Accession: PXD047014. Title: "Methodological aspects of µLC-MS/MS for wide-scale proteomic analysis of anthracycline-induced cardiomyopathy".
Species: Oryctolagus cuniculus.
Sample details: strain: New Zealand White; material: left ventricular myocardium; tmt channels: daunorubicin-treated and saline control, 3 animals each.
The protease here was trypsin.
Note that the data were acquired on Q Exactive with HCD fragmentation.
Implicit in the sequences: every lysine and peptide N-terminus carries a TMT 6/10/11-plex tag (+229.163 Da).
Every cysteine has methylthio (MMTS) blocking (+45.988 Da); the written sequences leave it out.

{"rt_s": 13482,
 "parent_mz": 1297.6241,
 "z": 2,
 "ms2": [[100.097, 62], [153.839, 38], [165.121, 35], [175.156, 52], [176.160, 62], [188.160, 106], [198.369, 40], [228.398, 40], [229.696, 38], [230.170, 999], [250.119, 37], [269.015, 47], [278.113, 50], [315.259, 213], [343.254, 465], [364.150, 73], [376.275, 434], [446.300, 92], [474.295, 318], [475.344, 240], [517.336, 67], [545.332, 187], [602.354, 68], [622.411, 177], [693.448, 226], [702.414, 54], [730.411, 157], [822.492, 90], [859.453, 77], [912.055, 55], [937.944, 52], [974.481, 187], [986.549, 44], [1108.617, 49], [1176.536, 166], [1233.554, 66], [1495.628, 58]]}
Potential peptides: {"LMAGQEDSN[Deamidated]GCINYEAFVK": "firm"}
Mods: deamidation on N9
Calculated mass: 2593.2268 Da
Precursor mass error: +2.6 ppm
Matched intensity: 86%
Bonds covered: 15 of 18
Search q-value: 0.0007
Measured neutral mass: 2593.234 Da
Residues the ladder does not order: S8-N9, C11-I12, N13-Y14
Annotated peaks:
230.170	cleaved tag
250.119	int NY-CO
278.113	int NY
315.259	a1
343.254	b1
364.150	int YEA
376.275	y1
446.300	a2
474.295	b2
475.344	y2
517.336	a3
545.332	b3
602.354	b4
622.411	y3
693.448	y4
702.414	a5
730.411	b5
822.492	y5
859.453	b6
974.481	b7
1176.536	b9
1233.554	b10
1495.628	b12